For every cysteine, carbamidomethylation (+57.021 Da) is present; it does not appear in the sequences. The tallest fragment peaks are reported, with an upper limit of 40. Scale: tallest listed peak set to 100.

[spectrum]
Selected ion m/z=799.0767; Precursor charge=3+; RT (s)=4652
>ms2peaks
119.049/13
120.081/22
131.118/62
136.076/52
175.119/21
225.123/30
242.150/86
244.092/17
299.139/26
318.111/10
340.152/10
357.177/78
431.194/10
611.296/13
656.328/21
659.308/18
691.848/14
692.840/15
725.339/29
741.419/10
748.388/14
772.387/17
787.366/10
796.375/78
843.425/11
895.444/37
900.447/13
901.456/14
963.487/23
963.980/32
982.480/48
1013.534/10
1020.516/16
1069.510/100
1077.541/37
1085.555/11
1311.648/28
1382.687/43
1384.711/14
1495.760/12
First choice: LQDLGMELLAKSSVANCYIRN
Estimated probability: 90%
Modifications: only the fixed ones; Elemental formula: C102H171N29O33S2; Calculated mass: 2394.2036 Da; Mass error: +2.0 ppm; Share of listed intensity explained: 53%; Bond coverage: 8 of 20; Observed mass: 2394.208 Da
Peak assignments:
  725.339 y5
  1311.648 y11
  656.328 y11++
  1382.687 y12
  691.848 y12++
  1495.760 y13
  748.388 y13++
  963.487 y17++
  1077.541 y19++
  242.150 b2
  357.177 b3
  787.366 b7
  900.447 b8
  1013.534 b9
  225.123 b2-NH3
  340.152 b3-NH3
  244.092 internal-QD
  318.111 internal-GME
  431.194 internal-LGME
  136.076 immonium Y
  901.456 b8 M+1
  963.980 y17++ M+1

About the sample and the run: The sample analysed here came from Homo sapiens. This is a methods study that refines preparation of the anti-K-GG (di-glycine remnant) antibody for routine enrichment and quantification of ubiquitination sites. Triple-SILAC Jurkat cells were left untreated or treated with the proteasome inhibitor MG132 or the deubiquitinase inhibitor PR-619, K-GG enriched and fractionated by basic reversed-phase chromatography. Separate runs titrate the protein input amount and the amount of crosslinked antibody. Experimental condition: strain: Jurkat; extract: K-GG peptide immunoprecipitation; method: SILAC triple labelling (light/medium/heavy), basic reversed-phase fractionation; fraction: basic reversed-phase fraction 2. The method of fragmentation was HCD.